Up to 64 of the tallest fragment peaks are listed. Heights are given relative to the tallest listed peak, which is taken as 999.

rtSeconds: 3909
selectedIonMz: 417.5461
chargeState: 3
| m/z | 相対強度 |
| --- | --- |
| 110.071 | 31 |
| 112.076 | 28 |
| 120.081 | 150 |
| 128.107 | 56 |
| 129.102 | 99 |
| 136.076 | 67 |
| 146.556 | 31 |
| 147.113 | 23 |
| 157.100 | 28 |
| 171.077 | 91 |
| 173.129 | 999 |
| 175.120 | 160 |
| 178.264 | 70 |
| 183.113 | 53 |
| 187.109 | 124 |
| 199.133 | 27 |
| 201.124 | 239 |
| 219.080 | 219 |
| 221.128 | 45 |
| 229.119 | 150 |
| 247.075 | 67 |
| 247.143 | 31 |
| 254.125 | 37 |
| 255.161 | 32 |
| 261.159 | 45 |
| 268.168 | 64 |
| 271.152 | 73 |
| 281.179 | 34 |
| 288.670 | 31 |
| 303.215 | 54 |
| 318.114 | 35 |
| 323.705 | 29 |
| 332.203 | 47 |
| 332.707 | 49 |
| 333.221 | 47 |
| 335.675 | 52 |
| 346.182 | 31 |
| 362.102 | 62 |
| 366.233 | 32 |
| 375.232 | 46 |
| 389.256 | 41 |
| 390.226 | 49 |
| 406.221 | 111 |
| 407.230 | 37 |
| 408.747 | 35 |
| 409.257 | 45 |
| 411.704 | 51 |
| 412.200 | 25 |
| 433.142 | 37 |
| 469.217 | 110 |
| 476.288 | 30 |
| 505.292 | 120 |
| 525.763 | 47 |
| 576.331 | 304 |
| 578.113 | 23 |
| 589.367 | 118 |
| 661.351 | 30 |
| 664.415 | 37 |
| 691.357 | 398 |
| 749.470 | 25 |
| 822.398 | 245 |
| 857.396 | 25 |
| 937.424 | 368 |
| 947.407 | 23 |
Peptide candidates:
1. SIIDMDAVCKR (0.99)
Modified residues: none
Monoisotopic mass: 1249.6159 Da
Matched intensity: 66%
Cleavages seen: 9 of 10
Source protein: Pyroglutamyl-peptidase 1 (PGPEP1, Q9NXJ5)
Taxon: Homo sapiens
Residues the ladder does not order: S1-I2
Peak identities:
a2: 173.13
y6: 691.36
y8: 937.42
y5: 576.33
y7: 822.40
b2: 201.12
internal DM-CO: 219.08
y1: 175.12
internal ID: 229.12
y4: 505.29
y3: 406.22
y8++: 469.22
internal DM: 247.08
internal DMD: 362.10
y2: 303.22
b2-H2O: 183.11
y7++: 411.70
y9++: 525.76
internal DMDA: 433.14
internal MDA: 318.11
y5++: 288.67
y6++: 346.18

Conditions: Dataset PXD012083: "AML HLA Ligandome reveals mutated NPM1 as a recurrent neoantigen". Origin (species): Homo sapiens. Recorded for this sample: clinical group: acute myeloid leukemia; extract: HLA-bound peptides (immunoprecipitation). Protease digestion: not performed. Note that fragmentation was by HCD.